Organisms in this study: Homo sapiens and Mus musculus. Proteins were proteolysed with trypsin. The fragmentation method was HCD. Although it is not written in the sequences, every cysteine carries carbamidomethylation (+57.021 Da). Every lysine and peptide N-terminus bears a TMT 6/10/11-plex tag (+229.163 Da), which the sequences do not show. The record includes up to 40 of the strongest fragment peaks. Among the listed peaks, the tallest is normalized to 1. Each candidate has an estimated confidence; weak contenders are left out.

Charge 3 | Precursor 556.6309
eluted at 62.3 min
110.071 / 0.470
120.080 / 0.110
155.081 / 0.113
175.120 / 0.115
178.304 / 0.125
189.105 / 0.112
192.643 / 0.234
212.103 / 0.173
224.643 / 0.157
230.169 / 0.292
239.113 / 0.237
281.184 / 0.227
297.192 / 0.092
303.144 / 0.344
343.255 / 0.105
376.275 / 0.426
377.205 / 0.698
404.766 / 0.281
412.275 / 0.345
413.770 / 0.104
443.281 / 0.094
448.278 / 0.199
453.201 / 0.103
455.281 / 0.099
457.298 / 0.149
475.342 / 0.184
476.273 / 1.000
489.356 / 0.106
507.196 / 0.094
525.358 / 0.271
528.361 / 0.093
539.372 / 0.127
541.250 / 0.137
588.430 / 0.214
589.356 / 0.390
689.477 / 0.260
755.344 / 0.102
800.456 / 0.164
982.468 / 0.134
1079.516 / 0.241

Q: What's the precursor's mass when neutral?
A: First m/z − 1.00728, then × 3: 1666.871 Da.

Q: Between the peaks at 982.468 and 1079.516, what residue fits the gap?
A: Here the gap is 97.048, a match for proline (P) with its residue mass of 97.053.

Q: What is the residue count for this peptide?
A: 13 residues long.

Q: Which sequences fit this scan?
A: M[Oxidation]VIPGGIDVHTHF
Probability: 99%

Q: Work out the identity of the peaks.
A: 476.273 is b2 | 377.205 is b1 | 110.071 is imm. H | 589.356 is b3 | 412.275 is b2-CH4SO | 303.144 is y2 | 230.169 is tag ion | 525.358 is b3-CH4SO | 1079.516 is y10 | 239.113 is int. HT | 448.278 is a2 | 212.103 is int. PGG | 800.456 is b6 | 541.250 is y4 | 982.468 is y9 | 155.081 is int. PG | 120.080 is imm. F | 755.344 is y6

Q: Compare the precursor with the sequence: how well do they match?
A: Compared with the calculated m/z (556.6307), the error amounts to +0.3 ppm.

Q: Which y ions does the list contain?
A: y2, y4, y6, y9 and y10.

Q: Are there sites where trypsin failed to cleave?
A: No.

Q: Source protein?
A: Dihydropyrimidinase-related protein 3 (DPYSL3, Q14195, Homo sapiens), residues 64 to 76; it is shared, with other genes numbering 1.